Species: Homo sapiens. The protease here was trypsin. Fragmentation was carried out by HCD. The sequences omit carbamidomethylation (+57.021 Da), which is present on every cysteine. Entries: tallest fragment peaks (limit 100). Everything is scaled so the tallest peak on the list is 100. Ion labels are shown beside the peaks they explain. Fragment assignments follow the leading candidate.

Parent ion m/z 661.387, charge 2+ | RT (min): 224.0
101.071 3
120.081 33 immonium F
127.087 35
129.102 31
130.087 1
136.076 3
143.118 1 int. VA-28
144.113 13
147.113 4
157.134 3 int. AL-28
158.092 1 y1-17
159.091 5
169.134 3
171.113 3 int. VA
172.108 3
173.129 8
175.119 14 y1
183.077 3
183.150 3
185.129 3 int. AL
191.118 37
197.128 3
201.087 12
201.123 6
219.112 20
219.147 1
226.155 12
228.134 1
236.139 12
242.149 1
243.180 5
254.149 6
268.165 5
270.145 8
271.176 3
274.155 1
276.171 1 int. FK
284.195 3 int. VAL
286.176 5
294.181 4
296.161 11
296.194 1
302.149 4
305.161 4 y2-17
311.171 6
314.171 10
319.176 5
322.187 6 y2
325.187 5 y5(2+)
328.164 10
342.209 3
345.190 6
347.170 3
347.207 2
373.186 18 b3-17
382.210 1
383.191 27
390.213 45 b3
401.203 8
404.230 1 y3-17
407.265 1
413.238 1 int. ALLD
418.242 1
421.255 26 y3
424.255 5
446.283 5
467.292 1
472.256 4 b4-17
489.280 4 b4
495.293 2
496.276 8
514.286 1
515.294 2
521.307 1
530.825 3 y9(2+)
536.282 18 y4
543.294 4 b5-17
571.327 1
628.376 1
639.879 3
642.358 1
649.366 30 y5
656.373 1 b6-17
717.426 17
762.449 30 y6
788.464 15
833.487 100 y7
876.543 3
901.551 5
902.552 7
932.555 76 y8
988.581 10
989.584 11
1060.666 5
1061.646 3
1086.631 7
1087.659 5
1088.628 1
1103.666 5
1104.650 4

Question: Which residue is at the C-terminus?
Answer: Arginine [R].

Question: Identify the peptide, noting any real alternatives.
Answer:
- [+43.0058]-AFKVALLDVFR | fairly confident, 95%

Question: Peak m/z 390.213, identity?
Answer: The peak at m/z 390.213 is assigned to b3, which represents the first 3 residues (AFK), charge 1+.

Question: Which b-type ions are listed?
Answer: b3 and b4.

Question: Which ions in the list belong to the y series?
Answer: y1, y2, y3, y4, y5, y6, y7, y8 and y9.